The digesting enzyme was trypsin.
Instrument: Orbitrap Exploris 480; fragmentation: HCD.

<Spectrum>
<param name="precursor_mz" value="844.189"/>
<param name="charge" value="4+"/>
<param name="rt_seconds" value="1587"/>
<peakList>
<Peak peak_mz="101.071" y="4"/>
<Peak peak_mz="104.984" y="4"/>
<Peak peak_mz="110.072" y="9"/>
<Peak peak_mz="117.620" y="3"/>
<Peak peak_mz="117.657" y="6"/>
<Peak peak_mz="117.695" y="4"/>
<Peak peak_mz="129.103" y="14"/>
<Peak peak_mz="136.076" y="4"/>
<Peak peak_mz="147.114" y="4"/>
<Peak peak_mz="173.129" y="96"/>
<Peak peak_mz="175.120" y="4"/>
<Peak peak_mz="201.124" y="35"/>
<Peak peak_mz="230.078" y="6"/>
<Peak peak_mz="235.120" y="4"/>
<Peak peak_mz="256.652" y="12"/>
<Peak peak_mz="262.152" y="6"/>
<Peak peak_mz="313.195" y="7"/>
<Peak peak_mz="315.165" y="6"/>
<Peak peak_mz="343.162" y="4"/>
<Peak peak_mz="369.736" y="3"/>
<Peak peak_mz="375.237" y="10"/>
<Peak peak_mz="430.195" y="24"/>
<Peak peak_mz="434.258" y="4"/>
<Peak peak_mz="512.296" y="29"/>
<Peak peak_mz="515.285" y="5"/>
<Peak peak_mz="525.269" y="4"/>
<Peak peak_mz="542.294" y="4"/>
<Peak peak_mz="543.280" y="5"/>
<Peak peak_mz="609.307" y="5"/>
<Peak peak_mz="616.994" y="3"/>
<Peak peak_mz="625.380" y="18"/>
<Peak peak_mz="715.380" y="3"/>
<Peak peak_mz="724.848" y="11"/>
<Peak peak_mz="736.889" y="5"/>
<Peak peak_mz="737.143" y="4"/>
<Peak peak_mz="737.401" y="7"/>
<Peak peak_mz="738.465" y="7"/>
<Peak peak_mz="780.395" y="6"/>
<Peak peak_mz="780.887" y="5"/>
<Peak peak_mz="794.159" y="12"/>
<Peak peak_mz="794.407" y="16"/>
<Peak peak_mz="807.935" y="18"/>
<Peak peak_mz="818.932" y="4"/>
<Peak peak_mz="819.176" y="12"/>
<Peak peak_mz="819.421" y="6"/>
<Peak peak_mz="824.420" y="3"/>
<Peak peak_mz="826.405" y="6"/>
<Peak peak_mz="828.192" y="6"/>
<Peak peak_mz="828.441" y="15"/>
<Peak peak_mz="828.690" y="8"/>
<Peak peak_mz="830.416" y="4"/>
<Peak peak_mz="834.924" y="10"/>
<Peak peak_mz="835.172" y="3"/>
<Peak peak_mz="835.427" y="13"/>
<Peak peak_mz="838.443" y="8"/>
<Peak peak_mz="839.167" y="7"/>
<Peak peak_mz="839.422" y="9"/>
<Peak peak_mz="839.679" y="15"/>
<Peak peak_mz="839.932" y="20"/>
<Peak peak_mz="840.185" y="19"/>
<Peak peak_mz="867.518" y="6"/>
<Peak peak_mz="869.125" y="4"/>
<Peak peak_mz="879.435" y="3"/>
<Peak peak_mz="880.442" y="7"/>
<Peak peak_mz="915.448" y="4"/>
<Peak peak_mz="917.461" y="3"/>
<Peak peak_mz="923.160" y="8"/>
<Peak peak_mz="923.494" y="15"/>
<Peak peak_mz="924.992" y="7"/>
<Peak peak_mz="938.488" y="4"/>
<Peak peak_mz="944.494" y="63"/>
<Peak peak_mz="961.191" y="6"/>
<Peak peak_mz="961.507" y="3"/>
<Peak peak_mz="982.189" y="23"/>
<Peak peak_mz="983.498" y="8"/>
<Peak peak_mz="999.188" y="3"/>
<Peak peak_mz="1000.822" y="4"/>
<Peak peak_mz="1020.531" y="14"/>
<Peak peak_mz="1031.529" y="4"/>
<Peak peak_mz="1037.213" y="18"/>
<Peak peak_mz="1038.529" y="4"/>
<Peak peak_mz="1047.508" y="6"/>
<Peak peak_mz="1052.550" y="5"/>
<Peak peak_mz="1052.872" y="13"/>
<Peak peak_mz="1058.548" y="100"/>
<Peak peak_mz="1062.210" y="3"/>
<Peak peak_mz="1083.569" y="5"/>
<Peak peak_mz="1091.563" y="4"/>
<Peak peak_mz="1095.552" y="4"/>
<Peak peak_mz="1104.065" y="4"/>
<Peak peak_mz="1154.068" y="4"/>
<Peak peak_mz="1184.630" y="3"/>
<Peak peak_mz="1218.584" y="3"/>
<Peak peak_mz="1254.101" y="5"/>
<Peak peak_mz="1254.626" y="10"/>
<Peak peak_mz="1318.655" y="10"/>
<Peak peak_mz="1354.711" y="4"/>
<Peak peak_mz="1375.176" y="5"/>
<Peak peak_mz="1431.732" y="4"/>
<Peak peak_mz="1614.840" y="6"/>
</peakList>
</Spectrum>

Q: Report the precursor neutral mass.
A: 3372.727 Da = 4 × (m/z − 1.00728).

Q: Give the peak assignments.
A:
y1 +R	175.120
y2 +S	262.152
y3 +I	375.237
y4 +H	512.296
y4++	256.652
y5 +L	625.380
y5++	313.195
y6 +L	738.465
y6++	369.736
y7 +E	867.518
y7++	434.258
y9++ +TD	542.294
y10 +T	1184.630
y14	1614.840
y14++	807.935
y16++ +PH	924.992
y16+++	616.994
y22+++	869.125
y24+++ +PE	944.494
y25+++ +I	982.189
y26+++ +D	1020.531
y27+++ +N	1058.548
y27++++	794.159
y28+++ +V	1091.563
y28++++	818.932
b2 +TV	201.124
b3 +N	315.165
b4 +D	430.195
b5 +I	543.280
b15++	880.442
b19++	1095.552
b23++	1318.655
b23+++	879.435
b24++ +L	1375.176
b25++ +L	1431.732
b5-H2O	525.269
a2	173.129
a5	515.285
precursor-CH4SO++++	828.192
precursor-H2O++++	839.679
precursor-NH3++++	839.932
ND internal	230.078
PH internal	235.120
NDI internal	343.162
H immonium	110.072
Y immonium	136.076
y27++++ iso1	794.407
y28++++ iso1	819.176
y28++++ iso2	819.421
precursor-CH4SO++++ iso1	828.441
precursor-CH4SO++++ iso2	828.690
precursor-NH3++++ iso1	840.185

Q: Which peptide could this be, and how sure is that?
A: TVNDIPERPEVM(ox)KPHPYGLTTDELLHISR
Estimated confidence: 0.99
Other possibilities: none found